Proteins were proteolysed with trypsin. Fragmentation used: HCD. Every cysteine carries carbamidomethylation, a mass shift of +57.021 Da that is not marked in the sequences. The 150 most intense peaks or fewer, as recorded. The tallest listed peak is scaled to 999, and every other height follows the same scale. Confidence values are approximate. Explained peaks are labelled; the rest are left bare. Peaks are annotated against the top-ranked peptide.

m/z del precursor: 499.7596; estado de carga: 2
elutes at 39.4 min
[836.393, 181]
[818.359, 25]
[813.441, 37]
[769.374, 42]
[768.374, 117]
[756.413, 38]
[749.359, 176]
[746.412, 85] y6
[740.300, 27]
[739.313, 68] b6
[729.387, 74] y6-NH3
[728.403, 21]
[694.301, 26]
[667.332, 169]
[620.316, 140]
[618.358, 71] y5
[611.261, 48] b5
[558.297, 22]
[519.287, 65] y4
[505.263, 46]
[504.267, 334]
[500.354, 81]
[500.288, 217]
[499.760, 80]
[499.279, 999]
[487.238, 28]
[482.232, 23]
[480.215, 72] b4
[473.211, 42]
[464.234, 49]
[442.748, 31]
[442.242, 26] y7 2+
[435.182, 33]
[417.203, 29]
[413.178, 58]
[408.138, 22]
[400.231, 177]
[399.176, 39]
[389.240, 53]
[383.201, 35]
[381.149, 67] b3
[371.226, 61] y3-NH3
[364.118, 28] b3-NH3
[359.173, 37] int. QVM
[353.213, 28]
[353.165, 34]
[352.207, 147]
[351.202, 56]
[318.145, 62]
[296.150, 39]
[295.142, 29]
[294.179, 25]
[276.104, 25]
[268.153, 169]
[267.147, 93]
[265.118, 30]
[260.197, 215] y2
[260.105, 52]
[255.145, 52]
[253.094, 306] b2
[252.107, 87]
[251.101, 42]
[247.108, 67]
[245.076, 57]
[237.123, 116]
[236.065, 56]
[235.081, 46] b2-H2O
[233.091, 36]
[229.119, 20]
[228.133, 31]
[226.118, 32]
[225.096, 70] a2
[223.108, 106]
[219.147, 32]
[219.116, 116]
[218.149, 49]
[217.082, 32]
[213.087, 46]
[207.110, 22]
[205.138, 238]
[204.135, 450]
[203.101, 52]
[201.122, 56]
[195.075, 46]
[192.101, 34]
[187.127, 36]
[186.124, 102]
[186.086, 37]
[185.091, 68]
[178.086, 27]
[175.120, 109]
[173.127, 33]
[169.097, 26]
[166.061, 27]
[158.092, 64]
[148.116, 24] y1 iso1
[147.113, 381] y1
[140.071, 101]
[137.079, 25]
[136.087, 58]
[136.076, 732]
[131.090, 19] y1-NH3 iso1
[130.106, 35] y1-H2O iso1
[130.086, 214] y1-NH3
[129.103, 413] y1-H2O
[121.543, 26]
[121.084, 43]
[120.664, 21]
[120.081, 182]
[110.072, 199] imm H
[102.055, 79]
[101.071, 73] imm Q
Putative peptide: DHQVMQLK (confidence 99%)
Bonds covered: 7 of 7
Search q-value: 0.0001
Stretches of unproven order: none